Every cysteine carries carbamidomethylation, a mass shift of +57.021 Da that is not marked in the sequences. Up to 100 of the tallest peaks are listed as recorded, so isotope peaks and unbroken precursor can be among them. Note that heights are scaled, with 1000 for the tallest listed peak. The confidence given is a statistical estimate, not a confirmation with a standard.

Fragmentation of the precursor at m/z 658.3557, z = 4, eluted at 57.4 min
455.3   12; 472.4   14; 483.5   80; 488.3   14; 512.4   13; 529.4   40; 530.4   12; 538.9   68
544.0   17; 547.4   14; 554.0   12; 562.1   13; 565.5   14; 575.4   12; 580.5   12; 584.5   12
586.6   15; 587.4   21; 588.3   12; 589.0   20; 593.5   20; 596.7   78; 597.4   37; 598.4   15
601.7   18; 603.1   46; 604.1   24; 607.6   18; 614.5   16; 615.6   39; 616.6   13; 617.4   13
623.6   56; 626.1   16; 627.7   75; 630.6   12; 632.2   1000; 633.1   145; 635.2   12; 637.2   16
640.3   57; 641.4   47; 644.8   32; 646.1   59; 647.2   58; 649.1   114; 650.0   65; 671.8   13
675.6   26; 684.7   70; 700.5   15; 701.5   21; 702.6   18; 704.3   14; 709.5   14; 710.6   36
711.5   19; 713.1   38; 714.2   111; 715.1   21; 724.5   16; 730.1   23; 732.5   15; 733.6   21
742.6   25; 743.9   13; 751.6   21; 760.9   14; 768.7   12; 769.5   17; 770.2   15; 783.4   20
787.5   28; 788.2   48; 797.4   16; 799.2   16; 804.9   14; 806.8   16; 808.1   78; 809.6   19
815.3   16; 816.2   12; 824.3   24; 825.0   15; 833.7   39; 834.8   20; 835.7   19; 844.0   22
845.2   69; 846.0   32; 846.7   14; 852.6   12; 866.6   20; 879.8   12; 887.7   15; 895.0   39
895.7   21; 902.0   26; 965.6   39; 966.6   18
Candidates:
  KLKDDQTLDFYGIQPGSTVHVLR, probability 99%
Precursor mass error: +2.8 ppm
Share of listed intensity explained: 32%
Species: Mus musculus
Precursor neutral mass: 2629.394 Da
Order not shown by the fragments: K1-F10, G12-Q14, P15-R23
Peak assignments:
965.6: y9
483.5: y9^2
632.2: y12^2
714.2: y13^2
966.6: y9 M+1

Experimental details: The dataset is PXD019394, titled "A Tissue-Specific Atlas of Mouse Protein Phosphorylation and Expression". The sample under study is from Mus musculus. Sample details: run type: fraction series; material: brain; extract: whole proteome, in-gel tryptic digest; fraction: 9. Cleaved with trypsin. Tandem mass spectra were obtained on LTQ Orbitrap by means of CID fragmentation. Low-resolution MS/MS; allow 0.5 m/z on fragment masses.